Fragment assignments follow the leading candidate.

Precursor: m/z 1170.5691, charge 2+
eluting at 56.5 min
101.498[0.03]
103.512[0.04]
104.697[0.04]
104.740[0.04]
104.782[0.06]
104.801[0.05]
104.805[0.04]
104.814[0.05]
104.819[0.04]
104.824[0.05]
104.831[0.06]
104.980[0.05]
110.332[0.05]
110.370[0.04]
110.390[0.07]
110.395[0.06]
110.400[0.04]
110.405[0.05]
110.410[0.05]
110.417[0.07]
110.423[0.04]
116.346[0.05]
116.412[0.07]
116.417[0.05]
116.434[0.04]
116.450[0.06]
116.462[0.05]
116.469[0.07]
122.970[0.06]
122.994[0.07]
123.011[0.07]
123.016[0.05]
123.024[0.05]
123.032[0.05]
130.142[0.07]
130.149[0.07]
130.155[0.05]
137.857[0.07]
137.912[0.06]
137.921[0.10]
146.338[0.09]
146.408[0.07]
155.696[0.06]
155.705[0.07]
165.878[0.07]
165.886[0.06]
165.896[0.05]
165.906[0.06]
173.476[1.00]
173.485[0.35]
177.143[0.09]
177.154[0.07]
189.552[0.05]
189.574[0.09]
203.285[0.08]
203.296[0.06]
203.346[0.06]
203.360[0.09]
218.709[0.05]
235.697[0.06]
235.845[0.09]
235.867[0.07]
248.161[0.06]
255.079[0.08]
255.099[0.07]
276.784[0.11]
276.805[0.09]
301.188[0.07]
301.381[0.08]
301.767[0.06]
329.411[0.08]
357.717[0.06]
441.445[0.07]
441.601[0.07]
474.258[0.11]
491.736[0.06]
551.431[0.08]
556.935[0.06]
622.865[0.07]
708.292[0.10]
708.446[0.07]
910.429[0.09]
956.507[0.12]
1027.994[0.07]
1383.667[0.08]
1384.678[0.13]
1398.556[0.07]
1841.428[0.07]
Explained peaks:
248.161  y2
474.258  y4
956.507  y9
1383.667  y14
1384.678  y14 M+1
Best hit: NGGDTANLLTPSAGDPNTGIPETK
How sure: possible, 60%

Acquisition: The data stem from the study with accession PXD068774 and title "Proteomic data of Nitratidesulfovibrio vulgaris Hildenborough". This sample is of Nitratidesulfovibrio vulgaris str. Hildenborough origin. The sample: strain: Hildenborough DSM 644; material: whole cell pellet; treatment: no sulfamethoxazole; dose: 0 µM; medium: hydrogen, acetate, sulfate; time: day 31, late stationary phase; extract: tryptic digest of crude extract. Proteins were digested with trypsin. Spectra were acquired by HCD fragmentation; the instrument was Orbitrap Fusion.